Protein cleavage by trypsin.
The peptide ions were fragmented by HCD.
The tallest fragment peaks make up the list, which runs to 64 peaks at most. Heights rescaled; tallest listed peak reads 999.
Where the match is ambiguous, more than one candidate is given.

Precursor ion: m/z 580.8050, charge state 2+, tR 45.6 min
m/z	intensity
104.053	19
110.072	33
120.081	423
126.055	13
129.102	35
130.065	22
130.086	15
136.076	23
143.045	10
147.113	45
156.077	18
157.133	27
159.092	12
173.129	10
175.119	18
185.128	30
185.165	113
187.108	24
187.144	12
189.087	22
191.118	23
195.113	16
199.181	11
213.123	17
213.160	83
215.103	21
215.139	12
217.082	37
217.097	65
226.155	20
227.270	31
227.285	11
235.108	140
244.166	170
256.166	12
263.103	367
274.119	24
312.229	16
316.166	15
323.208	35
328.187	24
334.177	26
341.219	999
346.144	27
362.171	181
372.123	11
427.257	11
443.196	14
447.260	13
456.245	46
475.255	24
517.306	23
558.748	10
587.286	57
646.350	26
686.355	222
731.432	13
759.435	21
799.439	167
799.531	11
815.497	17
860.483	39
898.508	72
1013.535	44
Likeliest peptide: FDVIVMDPPK - 99%
PTMs: none; Theoretical neutral mass: 1159.5947 Da; Precursor error: +0.6 ppm; Matched intensity: 84%; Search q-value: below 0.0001; Neutral mass: 1159.595 Da; Residues whose order the peaks leave open: none
Peak labels:
  341.219 y3
  120.081 F immonium
  263.103 b2
  686.355 y6
  362.171 b3
  244.166 y2
  799.439 y7
  235.108 a2
  185.165 internal VI-CO
  213.160 internal VI
  898.508 y8
  587.286 y5
  456.245 y4
  147.113 y1
  1013.535 y9
  129.102 y1-H2O
  323.208 y3-H2O
  346.144 internal VMD
  334.177 a3
  328.187 internal DVI
  475.255 b4
  187.108 internal DV-CO
  215.103 internal DV
  226.155 y2-H2O
  104.053 M immonium
  195.113 internal PP
  312.229 internal VIV
  130.086 y1-NH3
  443.196 internal VMDP
  447.260 a4
  427.257 internal DVIV
Further peaks fit a co-eluting peptide: DWTIEQITR, charge 2, m/z 581.30; its peaks: y1 175.119, y4 517.306, y5 646.350, y6 759.435, y7 860.483